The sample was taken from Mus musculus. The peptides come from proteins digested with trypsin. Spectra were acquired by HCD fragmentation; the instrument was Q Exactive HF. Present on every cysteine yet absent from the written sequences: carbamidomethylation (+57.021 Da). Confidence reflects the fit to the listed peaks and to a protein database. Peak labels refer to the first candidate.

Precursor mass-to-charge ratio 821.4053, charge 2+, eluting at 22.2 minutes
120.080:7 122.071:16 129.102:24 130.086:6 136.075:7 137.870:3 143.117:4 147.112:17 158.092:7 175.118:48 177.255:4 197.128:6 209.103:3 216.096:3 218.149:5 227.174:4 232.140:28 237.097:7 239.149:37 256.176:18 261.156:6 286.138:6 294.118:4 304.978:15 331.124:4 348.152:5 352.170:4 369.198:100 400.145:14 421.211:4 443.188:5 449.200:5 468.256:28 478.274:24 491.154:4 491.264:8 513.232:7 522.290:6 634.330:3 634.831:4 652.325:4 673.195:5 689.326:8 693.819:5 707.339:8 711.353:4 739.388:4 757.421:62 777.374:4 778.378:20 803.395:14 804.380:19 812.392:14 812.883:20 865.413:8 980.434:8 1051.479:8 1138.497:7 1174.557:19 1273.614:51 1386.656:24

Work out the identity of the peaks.
136.08 [imm Y] | 158.09 [y1-NH3] | 175.12 [y1] | 232.14 [y2] | 239.15 [b2-NH3] | 256.18 [b2] | 352.17 [y3-NH3] | 369.20 [y3] | 468.26 [b4] | 693.82 [y12++] | 711.35 [y6] | 803.40 [b7] | 1174.56 [y10] | 1273.61 [b11]

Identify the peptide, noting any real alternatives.
VRPDYTAQNLDHGR 0.99

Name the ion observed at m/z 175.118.
m/z 175.118, ion y1, the last residue (R), charge 1+.

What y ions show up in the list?
y1, y2, y3, y6, y10 and y12.

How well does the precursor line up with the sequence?
m/z calculated: 821.4082. Resulting error: -3.6 ppm.

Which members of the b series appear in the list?
b2, b4, b7 and b11.